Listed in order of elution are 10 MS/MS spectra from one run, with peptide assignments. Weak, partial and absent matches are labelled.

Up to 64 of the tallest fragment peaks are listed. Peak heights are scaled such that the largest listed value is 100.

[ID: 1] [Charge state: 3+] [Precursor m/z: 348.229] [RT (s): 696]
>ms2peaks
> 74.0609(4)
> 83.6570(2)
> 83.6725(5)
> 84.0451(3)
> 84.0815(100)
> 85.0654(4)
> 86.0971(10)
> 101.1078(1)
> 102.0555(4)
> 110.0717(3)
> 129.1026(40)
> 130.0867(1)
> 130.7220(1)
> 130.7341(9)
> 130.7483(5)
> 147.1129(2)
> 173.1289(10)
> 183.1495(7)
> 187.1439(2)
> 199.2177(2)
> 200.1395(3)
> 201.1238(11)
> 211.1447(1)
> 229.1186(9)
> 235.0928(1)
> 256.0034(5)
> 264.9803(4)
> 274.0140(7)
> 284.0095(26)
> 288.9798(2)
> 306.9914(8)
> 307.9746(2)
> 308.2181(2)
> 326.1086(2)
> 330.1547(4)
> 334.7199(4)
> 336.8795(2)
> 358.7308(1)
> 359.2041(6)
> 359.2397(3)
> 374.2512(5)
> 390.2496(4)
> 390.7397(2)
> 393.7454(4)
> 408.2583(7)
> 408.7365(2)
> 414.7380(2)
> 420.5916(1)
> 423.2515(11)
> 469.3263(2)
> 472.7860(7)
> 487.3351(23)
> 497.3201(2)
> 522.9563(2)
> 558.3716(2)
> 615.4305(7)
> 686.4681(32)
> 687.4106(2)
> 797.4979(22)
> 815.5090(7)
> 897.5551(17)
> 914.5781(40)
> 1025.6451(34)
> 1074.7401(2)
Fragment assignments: y1^2 at 74.0609, immonium E-H2O at 84.0451, immonium K-NH3 at 84.0815, immonium L/I at 86.0971, a1 at 101.1078, immonium E at 102.0555, y1-H2O at 129.1026, y1-NH3 at 130.0867, y1 at 147.1129, y2-H2O at 200.1395, y2-NH3 at 201.1238, b2-NH3 at 211.1447, y5^2 at 308.2181, y3 at 374.2512, y7^2 at 408.2583, y4-H2O at 469.3263, y4 at 487.3351, y5 at 615.4305, y6 at 686.4681, y7-H2O at 797.4979, y7 at 815.5090, y8-NH3 at 897.5551, y8 at 914.5781
Best hit: KVEAKLRAK (confident)

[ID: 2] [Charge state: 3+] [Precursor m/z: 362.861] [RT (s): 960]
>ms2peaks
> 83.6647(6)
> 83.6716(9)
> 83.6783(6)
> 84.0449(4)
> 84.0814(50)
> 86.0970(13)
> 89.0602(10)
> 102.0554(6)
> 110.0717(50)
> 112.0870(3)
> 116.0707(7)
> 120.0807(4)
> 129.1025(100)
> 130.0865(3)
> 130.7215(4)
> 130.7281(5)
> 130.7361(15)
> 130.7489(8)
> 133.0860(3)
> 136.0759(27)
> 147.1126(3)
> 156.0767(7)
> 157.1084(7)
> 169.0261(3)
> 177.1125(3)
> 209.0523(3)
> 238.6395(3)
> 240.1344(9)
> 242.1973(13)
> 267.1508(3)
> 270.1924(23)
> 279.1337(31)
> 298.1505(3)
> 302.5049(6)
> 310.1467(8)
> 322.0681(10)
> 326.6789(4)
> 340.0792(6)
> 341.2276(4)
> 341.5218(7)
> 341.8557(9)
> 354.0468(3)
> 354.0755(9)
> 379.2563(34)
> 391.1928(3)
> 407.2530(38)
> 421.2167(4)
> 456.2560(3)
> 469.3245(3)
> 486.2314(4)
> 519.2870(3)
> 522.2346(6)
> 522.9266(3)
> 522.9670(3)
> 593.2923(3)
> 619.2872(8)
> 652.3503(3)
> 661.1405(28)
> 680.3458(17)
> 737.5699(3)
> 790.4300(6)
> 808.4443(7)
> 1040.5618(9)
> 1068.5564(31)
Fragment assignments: immonium E-H2O at 84.0449, immonium K-NH3 at 84.0814, immonium L/I at 86.0970, immonium E at 102.0554, immonium H at 110.0717, immonium R-NH3 at 112.0870, immonium Y at 136.0759, b4-H2O^2 at 238.6395, a2 at 242.1973, b5-H2O^2 at 267.1508, b2 at 270.1924, y2 at 279.1337, a3 at 379.2563, b3 at 407.2530, y5 at 593.2923, a6 at 652.3503, b6 at 680.3458, b7-H2O at 790.4300, b7 at 808.4443
Best hit: RIHSGEKPY (tentative); alternatively RLHSGEKPY (tentative)
The sequence fits with Ile and with Leu.

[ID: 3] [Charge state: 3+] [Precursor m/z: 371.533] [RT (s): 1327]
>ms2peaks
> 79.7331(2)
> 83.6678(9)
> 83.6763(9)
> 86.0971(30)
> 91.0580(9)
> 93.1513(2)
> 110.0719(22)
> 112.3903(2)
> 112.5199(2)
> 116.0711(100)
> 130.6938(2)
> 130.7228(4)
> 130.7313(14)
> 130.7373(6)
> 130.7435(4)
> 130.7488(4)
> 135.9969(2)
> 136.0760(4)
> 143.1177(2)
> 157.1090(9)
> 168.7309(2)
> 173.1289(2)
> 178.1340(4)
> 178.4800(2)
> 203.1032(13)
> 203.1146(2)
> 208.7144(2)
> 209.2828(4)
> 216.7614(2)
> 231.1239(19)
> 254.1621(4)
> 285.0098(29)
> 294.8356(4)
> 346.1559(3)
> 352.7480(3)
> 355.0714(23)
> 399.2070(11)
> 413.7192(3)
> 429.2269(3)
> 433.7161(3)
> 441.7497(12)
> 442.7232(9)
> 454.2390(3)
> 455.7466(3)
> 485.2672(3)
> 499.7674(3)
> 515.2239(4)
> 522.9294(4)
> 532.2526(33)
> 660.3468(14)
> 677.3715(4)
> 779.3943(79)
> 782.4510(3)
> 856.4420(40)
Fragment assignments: immonium L/I at 86.0971, immonium H at 110.0719, y1 at 116.0711, immonium Y at 136.0760, y2 at 203.1032, b2 at 254.1621, b6^2 at 399.2070, b7^2 at 455.7466, b4-NH3 at 515.2239, b4 at 532.2526, b5 at 660.3468, b6-H2O at 779.3943
Best hit: RPYDKHISP (confident)

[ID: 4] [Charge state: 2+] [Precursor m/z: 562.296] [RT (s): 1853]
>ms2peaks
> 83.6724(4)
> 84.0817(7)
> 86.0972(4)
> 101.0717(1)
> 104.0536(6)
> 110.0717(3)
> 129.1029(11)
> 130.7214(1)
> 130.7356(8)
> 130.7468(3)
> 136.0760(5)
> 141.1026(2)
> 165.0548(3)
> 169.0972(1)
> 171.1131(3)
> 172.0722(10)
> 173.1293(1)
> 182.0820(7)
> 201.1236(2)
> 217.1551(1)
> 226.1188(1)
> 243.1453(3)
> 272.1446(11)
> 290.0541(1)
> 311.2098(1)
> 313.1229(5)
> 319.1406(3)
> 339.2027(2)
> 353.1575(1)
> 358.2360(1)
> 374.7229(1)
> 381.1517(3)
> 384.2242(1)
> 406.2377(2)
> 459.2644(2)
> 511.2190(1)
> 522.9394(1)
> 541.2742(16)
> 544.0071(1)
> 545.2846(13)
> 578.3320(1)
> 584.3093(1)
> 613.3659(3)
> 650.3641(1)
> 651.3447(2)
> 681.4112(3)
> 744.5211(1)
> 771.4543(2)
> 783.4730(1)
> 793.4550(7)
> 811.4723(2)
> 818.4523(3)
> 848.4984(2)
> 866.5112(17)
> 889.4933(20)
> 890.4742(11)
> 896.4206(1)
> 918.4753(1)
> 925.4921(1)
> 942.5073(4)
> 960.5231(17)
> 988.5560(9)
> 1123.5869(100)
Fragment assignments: immonium K-NH3 at 84.0817, immonium Q at 101.0717, immonium M at 104.0536, immonium Y at 136.0760, y1 at 182.0820, y2 at 313.1229, b7^2 at 406.2377, y4 at 511.2190, b5 at 613.3659, a7 at 783.4730, b7-H2O at 793.4550, b7 at 811.4723, y7 at 896.4206, b8-NH3 at 925.4921, b8 at 942.5073, prec at 1123.5869
Best hit: KVKQEPTMY (fairly confident)

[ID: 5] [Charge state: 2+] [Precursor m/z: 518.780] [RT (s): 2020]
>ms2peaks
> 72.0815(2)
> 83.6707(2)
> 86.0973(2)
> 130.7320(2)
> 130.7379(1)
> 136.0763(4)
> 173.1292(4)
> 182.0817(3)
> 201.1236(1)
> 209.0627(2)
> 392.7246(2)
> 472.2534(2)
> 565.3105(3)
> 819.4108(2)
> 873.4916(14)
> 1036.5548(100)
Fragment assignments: immonium V at 72.0815, immonium L/I at 86.0973, immonium Y at 136.0763, a2 at 173.1292, y1 at 182.0817, b2 at 201.1236, b7^2 at 392.7246, b4 at 472.2534, y5 at 565.3105, y7-NH3 at 819.4108, prec at 1036.5548
Best hit: SIRDGVRAY (confident)

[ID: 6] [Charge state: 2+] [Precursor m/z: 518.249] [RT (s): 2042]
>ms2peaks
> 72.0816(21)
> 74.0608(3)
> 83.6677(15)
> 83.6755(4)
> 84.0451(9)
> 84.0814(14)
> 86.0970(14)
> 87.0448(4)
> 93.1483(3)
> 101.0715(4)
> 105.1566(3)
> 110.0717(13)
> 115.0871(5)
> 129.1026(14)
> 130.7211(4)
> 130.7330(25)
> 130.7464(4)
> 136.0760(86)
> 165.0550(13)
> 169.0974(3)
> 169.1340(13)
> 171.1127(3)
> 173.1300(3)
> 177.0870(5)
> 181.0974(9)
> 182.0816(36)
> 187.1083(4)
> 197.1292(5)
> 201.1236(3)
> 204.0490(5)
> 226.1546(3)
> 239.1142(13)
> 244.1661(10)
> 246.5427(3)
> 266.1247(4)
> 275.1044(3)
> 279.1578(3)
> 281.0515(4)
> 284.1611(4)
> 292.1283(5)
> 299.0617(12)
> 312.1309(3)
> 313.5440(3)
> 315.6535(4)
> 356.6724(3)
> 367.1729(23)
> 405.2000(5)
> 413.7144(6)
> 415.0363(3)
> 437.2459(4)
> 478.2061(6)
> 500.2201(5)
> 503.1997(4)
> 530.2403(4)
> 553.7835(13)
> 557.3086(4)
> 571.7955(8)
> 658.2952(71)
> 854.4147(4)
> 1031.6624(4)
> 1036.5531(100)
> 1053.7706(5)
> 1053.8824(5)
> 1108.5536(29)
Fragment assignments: immonium V at 72.0816, immonium T at 74.0608, immonium Q-NH3 at 84.0451, immonium Q at 101.0715, immonium H at 110.0717, immonium Y at 136.0760, y1 at 182.0816, b2-NH3 at 275.1044, b2 at 292.1283, QTH internal at 367.1729, b4 at 530.2403, b5 at 658.2952, b7 at 854.4147
Best hit: YQTHQPVY (fairly confident)

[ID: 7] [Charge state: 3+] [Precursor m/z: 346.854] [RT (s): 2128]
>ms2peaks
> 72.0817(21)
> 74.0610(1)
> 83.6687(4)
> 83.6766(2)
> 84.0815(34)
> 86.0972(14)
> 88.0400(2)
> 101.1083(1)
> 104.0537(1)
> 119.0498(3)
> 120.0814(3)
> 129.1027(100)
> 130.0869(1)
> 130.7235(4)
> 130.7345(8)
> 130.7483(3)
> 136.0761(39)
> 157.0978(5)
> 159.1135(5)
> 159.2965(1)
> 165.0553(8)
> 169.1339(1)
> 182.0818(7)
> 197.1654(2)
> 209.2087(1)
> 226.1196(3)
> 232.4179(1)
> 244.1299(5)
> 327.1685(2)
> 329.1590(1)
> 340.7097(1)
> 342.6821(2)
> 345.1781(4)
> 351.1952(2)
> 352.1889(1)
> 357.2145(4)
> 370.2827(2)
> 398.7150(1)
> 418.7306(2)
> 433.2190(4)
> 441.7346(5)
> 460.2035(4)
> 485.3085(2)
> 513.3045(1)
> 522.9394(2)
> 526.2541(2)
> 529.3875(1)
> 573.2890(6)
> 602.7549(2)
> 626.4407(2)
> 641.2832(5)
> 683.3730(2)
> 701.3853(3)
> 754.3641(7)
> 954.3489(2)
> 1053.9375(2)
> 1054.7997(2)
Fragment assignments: immonium V at 72.0817, immonium T at 74.0610, immonium K-NH3 at 84.0815, immonium L/I at 86.0972, immonium D at 88.0400, immonium K at 101.1083, a2 at 129.1027, immonium Y at 136.0761, b2 at 157.0978, y1 at 182.0818, DK internal at 244.1299, DKT-H2O internal at 327.1685, DKT internal at 345.1781, KID internal at 357.2145, y7-NH3^2 at 433.2190, y7^2 at 441.7346, DKTD internal at 460.2035, a5 at 485.3085, b5 at 513.3045, y4 at 526.2541, y5 at 641.2832, y6 at 754.3641
Best hit: GVKIDKTDY (confident)

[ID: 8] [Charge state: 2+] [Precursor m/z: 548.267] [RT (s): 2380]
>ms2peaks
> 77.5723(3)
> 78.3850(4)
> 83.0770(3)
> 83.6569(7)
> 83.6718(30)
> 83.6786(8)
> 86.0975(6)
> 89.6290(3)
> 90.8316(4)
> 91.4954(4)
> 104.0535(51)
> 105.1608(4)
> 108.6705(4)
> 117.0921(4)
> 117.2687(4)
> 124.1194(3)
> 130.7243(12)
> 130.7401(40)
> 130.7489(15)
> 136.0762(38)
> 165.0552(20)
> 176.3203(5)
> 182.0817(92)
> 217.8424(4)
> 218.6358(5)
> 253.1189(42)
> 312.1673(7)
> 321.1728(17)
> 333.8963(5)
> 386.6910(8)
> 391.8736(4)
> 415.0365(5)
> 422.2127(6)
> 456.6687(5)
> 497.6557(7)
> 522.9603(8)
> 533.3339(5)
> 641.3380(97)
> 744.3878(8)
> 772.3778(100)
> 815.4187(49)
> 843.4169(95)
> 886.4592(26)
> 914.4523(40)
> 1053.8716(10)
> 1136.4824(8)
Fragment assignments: immonium M at 104.0535, immonium Y at 136.0762, y1 at 182.0817, y2 at 253.1189, b6-H2O^2 at 312.1673, b6^2 at 321.1728, b7^2 at 386.6910, b8^2 at 422.2127, b6 at 641.3380, a7 at 744.3878, b7 at 772.3778, a8 at 815.4187, b8 at 843.4169, a9 at 886.4592, b9 at 914.4523
Best hit: RQPSTAMAAY (fairly confident)

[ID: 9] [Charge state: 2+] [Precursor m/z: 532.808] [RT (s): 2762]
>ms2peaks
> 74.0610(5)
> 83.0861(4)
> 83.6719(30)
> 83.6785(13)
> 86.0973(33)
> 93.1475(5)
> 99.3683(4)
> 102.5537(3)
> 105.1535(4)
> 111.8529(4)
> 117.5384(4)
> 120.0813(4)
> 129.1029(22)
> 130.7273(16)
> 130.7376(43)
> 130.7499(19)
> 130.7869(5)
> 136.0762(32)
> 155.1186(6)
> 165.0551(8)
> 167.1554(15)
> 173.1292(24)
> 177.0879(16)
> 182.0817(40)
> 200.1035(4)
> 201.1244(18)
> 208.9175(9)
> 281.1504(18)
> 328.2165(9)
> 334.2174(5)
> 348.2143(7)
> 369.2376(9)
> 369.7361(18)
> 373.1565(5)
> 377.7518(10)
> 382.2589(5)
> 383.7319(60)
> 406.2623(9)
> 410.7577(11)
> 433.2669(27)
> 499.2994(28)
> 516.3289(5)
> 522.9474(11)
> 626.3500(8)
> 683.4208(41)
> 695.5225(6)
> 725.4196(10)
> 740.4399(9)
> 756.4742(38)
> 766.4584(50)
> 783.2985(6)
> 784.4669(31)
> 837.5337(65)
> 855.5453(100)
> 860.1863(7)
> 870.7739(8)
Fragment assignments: immonium T at 74.0610, immonium L/I at 86.0973, immonium Y at 136.0762, y1 at 182.0817, y2 at 281.1504, b7-H2O^2 at 383.7319, b8-H2O^2 at 433.2669, b4 at 499.2994, b6 at 683.4208, a7 at 756.4742, b7-H2O at 766.4584, b7 at 784.4669
Best hit: RVKDLATVY (confident)

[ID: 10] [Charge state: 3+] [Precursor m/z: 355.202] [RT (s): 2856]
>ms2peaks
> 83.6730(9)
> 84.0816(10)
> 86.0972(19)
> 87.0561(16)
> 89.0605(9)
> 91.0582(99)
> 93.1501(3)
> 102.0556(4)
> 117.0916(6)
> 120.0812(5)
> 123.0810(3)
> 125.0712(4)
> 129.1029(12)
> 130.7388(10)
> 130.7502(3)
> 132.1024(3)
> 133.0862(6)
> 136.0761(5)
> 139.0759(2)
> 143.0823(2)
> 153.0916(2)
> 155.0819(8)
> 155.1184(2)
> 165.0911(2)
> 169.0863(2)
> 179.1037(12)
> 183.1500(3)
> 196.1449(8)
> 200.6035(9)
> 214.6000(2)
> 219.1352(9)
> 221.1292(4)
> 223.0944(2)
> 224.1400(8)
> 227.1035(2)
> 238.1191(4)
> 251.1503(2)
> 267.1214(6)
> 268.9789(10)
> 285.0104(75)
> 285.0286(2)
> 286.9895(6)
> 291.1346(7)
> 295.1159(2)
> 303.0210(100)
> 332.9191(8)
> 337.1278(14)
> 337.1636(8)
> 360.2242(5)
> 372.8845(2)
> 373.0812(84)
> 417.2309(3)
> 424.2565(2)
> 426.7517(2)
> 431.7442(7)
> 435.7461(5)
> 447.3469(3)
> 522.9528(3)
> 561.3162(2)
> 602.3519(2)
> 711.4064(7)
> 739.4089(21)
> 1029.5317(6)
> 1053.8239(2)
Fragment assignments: immonium K-NH3 at 84.0816, immonium L/I at 86.0972, a1 at 87.0561, immonium E at 102.0556, y2-H2O at 143.0823, y4 at 360.2242, y8^2 at 426.7517, y6 at 602.3519, y7 at 739.4089
Best hit: NPLHELKAAA (fairly confident)

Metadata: Derived from Homo sapiens. Protease: none. Instrument of acquisition: Q Exactive HF.